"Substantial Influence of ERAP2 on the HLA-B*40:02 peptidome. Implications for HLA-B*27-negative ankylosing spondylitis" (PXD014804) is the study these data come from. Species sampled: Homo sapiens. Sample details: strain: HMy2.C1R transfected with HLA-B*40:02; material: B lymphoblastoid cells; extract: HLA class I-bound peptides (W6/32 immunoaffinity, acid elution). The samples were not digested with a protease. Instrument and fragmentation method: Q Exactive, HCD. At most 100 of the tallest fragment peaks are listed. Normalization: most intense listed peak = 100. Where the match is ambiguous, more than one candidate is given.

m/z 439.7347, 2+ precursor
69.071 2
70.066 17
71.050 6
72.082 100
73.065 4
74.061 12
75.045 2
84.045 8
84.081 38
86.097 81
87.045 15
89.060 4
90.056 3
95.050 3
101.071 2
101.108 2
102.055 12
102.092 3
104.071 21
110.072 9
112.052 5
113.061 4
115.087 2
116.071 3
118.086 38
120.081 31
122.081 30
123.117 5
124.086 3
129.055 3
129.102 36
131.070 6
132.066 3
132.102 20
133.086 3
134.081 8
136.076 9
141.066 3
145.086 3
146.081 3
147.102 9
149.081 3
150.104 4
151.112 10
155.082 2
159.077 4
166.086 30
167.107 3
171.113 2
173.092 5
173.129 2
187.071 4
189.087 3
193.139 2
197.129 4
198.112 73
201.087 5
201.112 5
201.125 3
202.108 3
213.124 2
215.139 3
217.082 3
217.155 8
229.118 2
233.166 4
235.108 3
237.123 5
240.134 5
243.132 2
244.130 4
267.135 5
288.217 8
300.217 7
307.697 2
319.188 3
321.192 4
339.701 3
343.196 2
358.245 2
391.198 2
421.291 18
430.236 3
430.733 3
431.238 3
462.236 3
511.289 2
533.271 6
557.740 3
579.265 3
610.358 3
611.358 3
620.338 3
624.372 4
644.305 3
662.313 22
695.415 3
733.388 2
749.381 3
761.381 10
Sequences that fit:
1. KDFAAEVV (prob. 98%)
Modified residues: none; Chemical formula: C40H63N9O13; Monoisotopic mass: 877.4545 Da; Error: +0.4 ppm; Explained intensity: 32%; Cleavages seen: 6 of 7; From protein: Tyrosine--tRNA ligase, cytoplasmic (YARS1, P54577); Species: Homo sapiens
Ion assignments: imm. V (72.082), y1 (118.086), imm. K-NH3 (84.081), imm. F (120.081), b6 (662.313), imm. E (102.055), b7 (761.381), y2 (217.155), imm. E-H2O (84.045), b5 (533.271), b2 (244.130), parent-H2O^2 M+1 (431.238), parent-H2O^2 (430.733), b4 (462.236), b6-H2O (644.305), a7 (733.388), a1 (101.108), b3 (391.198)